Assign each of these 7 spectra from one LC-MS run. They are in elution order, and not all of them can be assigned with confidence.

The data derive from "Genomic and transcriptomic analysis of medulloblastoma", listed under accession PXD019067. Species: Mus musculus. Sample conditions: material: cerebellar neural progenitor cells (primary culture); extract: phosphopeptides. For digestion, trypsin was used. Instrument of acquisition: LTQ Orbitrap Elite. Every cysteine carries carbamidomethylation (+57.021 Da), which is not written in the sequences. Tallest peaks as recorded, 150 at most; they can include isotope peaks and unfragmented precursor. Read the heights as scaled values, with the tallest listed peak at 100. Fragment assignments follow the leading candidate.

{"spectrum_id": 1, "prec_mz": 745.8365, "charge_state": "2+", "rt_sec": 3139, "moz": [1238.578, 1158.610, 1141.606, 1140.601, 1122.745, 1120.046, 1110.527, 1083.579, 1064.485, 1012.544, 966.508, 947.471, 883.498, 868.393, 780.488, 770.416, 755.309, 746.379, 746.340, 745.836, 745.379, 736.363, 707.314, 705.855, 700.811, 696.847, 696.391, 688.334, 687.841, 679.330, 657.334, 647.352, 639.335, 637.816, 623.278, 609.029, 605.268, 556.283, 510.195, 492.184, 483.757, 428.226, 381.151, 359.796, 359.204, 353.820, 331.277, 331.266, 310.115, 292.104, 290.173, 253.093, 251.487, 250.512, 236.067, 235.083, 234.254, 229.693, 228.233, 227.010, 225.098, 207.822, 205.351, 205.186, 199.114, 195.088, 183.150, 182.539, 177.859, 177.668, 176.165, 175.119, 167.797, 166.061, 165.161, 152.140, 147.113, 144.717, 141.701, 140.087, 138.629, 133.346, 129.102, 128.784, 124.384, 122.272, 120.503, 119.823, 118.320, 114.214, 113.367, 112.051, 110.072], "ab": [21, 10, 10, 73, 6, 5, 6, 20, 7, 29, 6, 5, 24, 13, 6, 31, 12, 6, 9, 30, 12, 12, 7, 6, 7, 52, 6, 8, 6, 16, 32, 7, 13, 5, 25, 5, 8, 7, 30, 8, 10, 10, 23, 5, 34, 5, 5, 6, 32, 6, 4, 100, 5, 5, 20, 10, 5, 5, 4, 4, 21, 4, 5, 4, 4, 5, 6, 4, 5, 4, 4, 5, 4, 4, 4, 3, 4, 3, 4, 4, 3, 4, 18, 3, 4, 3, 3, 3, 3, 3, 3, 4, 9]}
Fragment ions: 110.072: immonium H, 175.119: y1, 195.088: internal-HG, 225.098: a2, 235.083: b2-H2O, 253.093: b2, 292.104: b3-H2O, 310.115: b3, 359.204: y3, 381.151: b4, 428.226: y4-H3PO4, 492.184: b5-H2O, 510.195: b5, 556.283: y5-H3PO4, 605.268: b6-H2O, 623.278: b6, 639.335: y12-H3PO4++, 657.334: y6-H3PO4, 696.847: parent-H3PO4++, 736.363: b7, 745.836: parent++, 746.340: parent++ 13C, 755.309: y6, 770.416: y7-H3PO4, 868.393: y7, 883.498: y8-H3PO4, 1012.544: y9-H3PO4, 1083.579: y10-H3PO4, 1110.527: y9, 1140.601: y11-H3PO4, 1141.606: y11-H3PO4 13C, 1238.578: y11
Assignment: DHGAEIITQS[Phospho]PSR
Match probability: 98%

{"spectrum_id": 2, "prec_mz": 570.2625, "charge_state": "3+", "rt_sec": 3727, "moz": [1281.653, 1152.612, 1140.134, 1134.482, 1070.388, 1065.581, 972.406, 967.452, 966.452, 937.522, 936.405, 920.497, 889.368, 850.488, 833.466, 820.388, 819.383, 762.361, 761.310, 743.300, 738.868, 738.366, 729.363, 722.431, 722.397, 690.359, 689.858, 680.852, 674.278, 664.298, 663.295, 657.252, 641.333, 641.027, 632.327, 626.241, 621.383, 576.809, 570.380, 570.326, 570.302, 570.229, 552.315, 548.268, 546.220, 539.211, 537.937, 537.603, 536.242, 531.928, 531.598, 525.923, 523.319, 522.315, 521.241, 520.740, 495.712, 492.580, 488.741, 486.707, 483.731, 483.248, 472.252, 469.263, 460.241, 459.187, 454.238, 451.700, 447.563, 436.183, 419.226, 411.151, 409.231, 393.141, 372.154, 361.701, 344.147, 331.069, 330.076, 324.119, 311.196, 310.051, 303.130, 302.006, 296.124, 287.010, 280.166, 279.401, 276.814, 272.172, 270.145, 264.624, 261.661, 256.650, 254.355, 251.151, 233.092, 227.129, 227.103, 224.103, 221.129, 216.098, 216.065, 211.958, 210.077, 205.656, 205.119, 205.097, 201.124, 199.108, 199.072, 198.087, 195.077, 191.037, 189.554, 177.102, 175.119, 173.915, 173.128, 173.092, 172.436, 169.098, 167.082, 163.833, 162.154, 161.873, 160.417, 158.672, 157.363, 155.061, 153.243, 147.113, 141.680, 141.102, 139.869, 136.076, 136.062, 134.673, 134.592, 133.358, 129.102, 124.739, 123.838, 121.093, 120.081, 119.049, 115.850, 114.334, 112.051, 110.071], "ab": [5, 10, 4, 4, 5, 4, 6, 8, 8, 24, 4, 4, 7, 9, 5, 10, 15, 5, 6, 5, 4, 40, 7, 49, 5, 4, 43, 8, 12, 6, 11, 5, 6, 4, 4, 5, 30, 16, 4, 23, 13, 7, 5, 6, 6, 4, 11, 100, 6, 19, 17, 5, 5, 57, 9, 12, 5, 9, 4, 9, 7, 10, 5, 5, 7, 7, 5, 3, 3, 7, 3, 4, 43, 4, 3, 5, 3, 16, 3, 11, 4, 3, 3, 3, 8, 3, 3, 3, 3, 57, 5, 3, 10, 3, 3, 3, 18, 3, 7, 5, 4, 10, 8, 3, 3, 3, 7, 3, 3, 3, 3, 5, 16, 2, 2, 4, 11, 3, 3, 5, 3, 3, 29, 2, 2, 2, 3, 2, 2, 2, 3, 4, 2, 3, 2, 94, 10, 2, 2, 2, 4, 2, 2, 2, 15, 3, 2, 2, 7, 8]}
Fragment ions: 110.071: immonium H, 136.076: immonium Y, 173.128: internal-TV-CO, 175.119: y1, 198.087: internal-SQ-H2O, 199.108: internal-PE-CO, 201.124: internal-TV, 205.119: y3++, 216.098: internal-SQ, 227.103: internal-PE, 233.092: b2-H3PO4, 251.151: internal-LH, 261.661: y4++, 272.172: y2, 303.130: internal-SQS, 311.196: y5++, 331.069: b2, 409.231: y3, 459.187: b4-H3PO4, 460.241: y12+++, 469.263: y8++, 522.315: y4, 523.319: y4 13C, 537.603: parent-H3PO4+++, 537.937: parent-H3PO4+++ 13C, 546.220: b5-H3PO4, 576.809: y10++, 621.383: y5, 632.327: y11-H2O++, 641.333: y11++, 674.278: b6-H3PO4, 680.852: y12-H2O++, 689.858: y12++, 690.359: y12++ 13C, 722.431: y6, 761.310: b7-H3PO4, 833.466: y7-NH3, 850.488: y7, 889.368: b8-H3PO4, 920.497: y8-NH3, 937.522: y8, 1065.581: y9, 1070.388: b9-H2O, 1152.612: y10, 1281.653: y11
Assignment: YS[Phospho]PESQSQTVLHPR
Match probability: 99%

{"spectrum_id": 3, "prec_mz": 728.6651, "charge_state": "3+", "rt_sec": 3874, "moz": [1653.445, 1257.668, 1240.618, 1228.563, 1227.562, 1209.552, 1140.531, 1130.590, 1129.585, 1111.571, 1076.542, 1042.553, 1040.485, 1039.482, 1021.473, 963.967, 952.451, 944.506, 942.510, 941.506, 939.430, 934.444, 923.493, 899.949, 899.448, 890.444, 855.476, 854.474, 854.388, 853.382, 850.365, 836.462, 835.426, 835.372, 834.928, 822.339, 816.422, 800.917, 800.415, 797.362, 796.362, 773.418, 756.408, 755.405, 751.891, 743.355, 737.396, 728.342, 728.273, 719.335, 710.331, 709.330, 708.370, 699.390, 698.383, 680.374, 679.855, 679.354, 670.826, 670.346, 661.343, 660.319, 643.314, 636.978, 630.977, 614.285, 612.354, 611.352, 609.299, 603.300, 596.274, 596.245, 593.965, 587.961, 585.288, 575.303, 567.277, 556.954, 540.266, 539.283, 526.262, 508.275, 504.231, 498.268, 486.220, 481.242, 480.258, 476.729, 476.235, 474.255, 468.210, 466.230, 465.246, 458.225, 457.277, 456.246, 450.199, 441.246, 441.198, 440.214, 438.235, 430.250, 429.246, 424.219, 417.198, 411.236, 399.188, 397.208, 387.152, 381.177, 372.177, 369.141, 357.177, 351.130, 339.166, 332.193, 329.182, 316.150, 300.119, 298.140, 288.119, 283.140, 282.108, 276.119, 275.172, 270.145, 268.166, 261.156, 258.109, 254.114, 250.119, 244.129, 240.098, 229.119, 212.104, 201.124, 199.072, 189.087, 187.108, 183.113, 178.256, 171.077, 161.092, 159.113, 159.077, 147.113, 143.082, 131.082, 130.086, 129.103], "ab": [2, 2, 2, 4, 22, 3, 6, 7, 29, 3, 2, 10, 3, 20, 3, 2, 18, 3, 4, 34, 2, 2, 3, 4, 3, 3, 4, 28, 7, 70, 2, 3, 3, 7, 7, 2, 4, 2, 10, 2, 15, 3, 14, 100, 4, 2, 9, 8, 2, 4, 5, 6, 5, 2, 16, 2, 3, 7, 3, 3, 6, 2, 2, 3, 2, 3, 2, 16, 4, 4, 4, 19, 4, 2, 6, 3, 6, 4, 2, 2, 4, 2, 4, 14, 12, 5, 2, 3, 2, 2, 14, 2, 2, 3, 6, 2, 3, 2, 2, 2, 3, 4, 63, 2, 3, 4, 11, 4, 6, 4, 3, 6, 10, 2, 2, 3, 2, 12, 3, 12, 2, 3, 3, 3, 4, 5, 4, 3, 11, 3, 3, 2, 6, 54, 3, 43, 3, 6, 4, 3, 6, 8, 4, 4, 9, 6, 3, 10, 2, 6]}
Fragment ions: 129.103: y1-H2O, 130.086: y1-NH3, 131.082: y2++, 147.113: y1, 159.077: b2, 244.129: y2-NH3, 261.156: y2, 288.119: b3, 457.277: y4, 508.275: y9++, 708.370: y13++, 751.891: y14++, 800.415: y15++, 800.917: y15++ 13C, 834.928: y16-H3PO4++, 835.426: y16-H3PO4++ 13C, 899.448: y17-H3PO4++, 899.949: y17-H3PO4++ 13C, 939.430: y17-H2O++, 944.506: y8, 963.967: y18-H3PO4++, 1257.668: y11
Assignment: SAEES[Phospho]PSGTLEATEKEPVNK picked at isotope +1
Match probability: 85%

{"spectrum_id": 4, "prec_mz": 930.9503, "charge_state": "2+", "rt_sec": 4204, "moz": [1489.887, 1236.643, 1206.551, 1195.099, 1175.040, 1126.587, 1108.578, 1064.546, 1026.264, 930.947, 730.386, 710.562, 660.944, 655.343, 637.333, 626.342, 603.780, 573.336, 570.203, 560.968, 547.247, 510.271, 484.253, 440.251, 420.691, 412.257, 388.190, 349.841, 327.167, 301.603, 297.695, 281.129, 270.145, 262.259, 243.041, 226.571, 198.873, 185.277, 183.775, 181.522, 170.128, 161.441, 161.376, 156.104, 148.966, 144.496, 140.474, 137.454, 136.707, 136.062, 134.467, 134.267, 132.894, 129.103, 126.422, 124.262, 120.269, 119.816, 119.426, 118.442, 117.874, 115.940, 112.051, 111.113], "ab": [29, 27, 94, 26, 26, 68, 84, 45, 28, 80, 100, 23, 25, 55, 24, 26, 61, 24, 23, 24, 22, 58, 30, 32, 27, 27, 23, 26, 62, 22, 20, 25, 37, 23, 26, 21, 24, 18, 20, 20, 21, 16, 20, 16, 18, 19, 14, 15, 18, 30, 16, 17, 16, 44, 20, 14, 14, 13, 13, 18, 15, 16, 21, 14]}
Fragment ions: 270.145: b3, 327.167: b4, 412.257: a5, 440.251: b5, 603.780: y11++, 637.333: b7-H2O, 655.343: b7, 730.386: y7, 930.947: parent++, 1108.578: y11-H3PO4, 1206.551: y11, 1236.643: y12-H3PO4
Assignment: PATGISQPPTT[Phospho]PTGQATR
Match probability: 75%
Also possible: PATGISQPPT[Phospho]TPTGQATR (prob. 15%)
The doubt is over which residue is modified.

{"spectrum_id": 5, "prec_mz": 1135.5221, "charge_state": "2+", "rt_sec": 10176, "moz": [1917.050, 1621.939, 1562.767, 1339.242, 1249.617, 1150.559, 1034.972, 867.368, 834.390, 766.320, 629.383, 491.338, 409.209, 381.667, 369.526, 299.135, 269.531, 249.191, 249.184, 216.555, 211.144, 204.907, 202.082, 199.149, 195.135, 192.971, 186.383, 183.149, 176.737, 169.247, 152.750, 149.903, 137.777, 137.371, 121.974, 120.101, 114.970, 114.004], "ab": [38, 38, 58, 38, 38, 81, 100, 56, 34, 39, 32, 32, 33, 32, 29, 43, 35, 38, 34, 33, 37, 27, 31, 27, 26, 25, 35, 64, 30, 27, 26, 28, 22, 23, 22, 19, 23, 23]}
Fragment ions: 202.082: b2, 299.135: b3, 766.320: y7, 867.368: y8, 1034.972: y19++, 1150.559: y11, 1249.617: y12, 1562.767: y15
Assignment: SNPLES[Phospho]PDTVGLITSESSDNK
Match probability: 85%

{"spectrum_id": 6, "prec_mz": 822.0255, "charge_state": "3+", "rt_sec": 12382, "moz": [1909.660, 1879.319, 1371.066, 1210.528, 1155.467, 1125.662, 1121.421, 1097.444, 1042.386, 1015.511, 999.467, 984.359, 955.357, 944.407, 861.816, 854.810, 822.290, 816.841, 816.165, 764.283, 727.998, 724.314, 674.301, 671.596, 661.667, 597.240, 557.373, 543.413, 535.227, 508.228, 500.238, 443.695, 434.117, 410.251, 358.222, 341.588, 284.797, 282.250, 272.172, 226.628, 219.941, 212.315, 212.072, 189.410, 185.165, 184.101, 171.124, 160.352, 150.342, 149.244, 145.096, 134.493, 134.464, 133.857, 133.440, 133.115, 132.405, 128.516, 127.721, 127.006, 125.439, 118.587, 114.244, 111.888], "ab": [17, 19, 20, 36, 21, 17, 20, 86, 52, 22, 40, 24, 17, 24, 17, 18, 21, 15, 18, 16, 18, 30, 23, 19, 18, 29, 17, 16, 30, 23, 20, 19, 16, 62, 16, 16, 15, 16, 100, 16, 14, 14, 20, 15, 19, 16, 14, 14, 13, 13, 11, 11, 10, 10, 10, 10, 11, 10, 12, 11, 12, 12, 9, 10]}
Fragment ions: 272.172: y2, 410.251: b4-H3PO4, 443.695: b8-H3PO4++, 500.238: b9-H3PO4++, 508.228: b4, 597.240: y5, 674.301: b6-H3PO4, 944.407: y9-H3PO4, 955.357: y8, 984.359: b8, 999.467: b9-H3PO4, 1042.386: y9, 1097.444: b9, 1155.467: y10, 1210.528: b10
Assignment: GRLT[Phospho]PS[Phospho]PDIIVLSDNEASS[Phospho]PR
Match probability: 95%
Also possible: GRLT[Phospho]PS[Phospho]PDIIVLSDNEAS[Phospho]SPR (prob. 5%)
The doubt is over which residue is modified.

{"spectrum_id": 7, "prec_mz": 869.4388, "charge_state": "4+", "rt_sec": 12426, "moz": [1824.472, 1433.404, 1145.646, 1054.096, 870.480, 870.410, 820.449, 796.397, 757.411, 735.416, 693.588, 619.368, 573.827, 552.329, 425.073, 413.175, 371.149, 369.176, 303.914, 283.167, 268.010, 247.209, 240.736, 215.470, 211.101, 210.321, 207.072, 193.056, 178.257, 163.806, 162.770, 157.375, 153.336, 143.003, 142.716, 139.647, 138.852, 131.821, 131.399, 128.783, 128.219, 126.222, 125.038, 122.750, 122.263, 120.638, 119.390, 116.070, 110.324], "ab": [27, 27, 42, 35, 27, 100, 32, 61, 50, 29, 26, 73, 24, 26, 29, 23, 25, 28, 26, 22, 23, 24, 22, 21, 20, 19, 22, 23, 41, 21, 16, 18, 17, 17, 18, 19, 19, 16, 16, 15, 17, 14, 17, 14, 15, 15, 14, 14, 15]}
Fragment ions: 619.368: y5, 757.411: y14++, 796.397: b7, 1145.646: y10
Assignment: HPPSYTLPLS[Phospho]PVLS[Phospho]PTLPAEAPTTQVPHLPR picked at isotope +1
Match probability: 50%
Also possible: HPPSYTLPLS[Phospho]PVLSPT[Phospho]LPAEAPTTQVPHLPR picked at isotope +1 (prob. 5%)
The doubt is over which residue is modified.